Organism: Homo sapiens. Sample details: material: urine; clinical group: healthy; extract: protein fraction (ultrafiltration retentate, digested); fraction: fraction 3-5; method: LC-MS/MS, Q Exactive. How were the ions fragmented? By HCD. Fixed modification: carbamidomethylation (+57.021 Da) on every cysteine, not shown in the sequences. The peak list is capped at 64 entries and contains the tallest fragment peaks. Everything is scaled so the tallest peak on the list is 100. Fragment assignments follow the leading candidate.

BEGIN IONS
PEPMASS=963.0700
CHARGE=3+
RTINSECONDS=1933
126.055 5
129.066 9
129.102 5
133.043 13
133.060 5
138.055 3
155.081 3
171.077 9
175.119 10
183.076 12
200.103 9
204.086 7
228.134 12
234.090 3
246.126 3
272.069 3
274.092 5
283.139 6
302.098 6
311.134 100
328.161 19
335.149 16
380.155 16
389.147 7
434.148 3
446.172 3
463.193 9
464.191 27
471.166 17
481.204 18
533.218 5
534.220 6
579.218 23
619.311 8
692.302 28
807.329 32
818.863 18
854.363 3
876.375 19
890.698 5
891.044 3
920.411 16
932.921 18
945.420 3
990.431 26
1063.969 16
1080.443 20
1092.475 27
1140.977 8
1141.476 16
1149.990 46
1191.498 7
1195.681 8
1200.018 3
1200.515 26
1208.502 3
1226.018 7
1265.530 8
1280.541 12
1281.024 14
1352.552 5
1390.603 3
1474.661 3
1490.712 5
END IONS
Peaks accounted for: y1 +R = 175.119, y2 +C = 335.149, y3 +E = 464.191, y4 +D = 579.218, y5 +I = 692.302, y6 +D = 807.329, y7 +L = 920.411, y8 +C = 1080.443, y9 +Q = 1208.502, y10 +G = 1265.530, y11 +S = 1352.552, y13^2 +RQ = 818.863, y14^2 +D = 876.375, y15^2 +L = 932.921, y16^2 +D = 990.431, y17^2 +F = 1063.969, y18^2 +G = 1092.475, y19^2 +N[Deamidated] = 1149.990, y20^2 +T = 1200.515, b2 +QA = 200.103, b3 +Q = 328.161, y19-H2O^2 = 1140.977, y19-NH3^2 = 1141.476, b2-NH3 = 183.076, b3-NH3 = 311.134, b4-NH3 = 471.166, int(CLD) = 389.147, imm. C(cam) = 133.043
Peptide call: QAQCTN[Deamidated]GFDLDRQSGQCLDIDECR
Conf.: secure
Chemical formula: C113H179N37O46S3 | Theoretical neutral mass: 2886.1967 Da | Mass error: -3.0 ppm | Share of listed intensity explained: 72% | From protein: Fibulin-5 (FBLN5, Q9UBX5) | Position in protein: 24-47 | Neutral mass: 2886.188 Da